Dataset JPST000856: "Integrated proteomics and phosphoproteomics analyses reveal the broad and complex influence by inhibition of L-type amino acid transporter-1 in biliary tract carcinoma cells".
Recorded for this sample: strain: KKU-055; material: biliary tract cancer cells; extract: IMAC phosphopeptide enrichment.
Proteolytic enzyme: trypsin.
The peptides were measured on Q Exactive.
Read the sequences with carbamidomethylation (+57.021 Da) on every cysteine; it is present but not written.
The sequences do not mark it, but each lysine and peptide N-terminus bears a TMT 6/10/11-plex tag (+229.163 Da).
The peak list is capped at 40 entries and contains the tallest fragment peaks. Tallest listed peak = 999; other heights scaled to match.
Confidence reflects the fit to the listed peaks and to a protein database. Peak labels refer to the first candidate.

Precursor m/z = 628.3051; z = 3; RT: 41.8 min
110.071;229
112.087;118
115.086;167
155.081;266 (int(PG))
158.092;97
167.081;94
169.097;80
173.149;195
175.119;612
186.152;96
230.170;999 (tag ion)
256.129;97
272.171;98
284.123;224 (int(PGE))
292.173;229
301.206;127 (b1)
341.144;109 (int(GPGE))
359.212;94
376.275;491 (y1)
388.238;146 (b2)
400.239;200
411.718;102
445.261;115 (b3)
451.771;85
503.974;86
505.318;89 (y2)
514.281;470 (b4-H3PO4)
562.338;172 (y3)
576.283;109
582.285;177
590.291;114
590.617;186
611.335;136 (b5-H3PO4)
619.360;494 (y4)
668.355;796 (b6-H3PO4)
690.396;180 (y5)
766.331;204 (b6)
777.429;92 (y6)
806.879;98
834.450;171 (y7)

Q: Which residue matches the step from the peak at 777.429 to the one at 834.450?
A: The spacing comes out at 57.021. That corresponds to glycine (G), residue mass 57.021.

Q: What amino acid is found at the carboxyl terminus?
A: The residue is lysine (K).

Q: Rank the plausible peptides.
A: ASGS(ph)PGPGEGSAGGEK, 0.99

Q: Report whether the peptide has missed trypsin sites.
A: Missed sites: 0.

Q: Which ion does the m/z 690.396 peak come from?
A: The peak at m/z 690.396 is y5: the last 5 residues (AGGEK), charge 1+.

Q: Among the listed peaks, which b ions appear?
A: b1, b2, b3 and b6.